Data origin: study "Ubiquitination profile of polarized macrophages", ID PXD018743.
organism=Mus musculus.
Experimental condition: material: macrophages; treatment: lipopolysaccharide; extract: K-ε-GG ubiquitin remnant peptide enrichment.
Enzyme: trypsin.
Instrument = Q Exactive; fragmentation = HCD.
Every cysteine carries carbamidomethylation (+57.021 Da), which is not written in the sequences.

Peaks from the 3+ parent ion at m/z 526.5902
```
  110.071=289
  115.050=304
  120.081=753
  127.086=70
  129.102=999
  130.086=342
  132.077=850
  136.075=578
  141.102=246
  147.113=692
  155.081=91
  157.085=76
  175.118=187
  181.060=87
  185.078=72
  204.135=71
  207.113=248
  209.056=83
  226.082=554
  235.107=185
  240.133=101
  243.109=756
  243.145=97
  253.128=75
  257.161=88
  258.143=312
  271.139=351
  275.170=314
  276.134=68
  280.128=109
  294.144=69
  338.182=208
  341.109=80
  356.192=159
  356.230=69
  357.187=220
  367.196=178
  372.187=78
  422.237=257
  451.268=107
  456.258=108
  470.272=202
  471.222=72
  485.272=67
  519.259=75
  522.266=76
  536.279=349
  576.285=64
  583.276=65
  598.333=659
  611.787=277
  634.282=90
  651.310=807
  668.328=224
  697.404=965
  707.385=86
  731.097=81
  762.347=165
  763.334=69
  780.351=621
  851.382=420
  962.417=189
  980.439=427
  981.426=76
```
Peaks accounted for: 120.081 [immonium F], 129.102 [y1-H2O], 130.086 [y1-NH3], 147.113 [y1], 226.082 [b2-NH3], 243.109 [b2], 257.161 [y2-H2O], 258.143 [y2-NH3], 275.170 [y2], 276.134 [FQ internal], 338.182 [b3-H2O], 356.192 [b3], 356.230 [LK[GG] internal], 372.187 [K[GG]E internal], 422.237 [y3], 485.272 [LK[GG]E internal], 519.259 [y4-NH3], 536.279 [y4], 598.333 [b4], 611.787 [y9 2+], 634.282 [y5-NH3], 651.310 [y5], 668.328 [y10 2+], 762.347 [y6-H2O], 780.351 [y6], 851.382 [y7], 962.417 [y8-H2O], 980.439 [y8]
Possible peptides: {"NQLK[GG]EAEDNFQK": "confident"}
Mods: a diglycine remnant of ubiquitin on K4; Error: +0.4 ppm; Share of listed intensity explained: 60%; Source protein: Interferon induced protein with tetratricpeptide repeats 1B like 1 (Ifit1bl1, E9PXF7); Protein positions: 352-363; Taxon: Mus musculus; Observed mass: 1576.749 Da; Stretches of unproven order: N1-Q2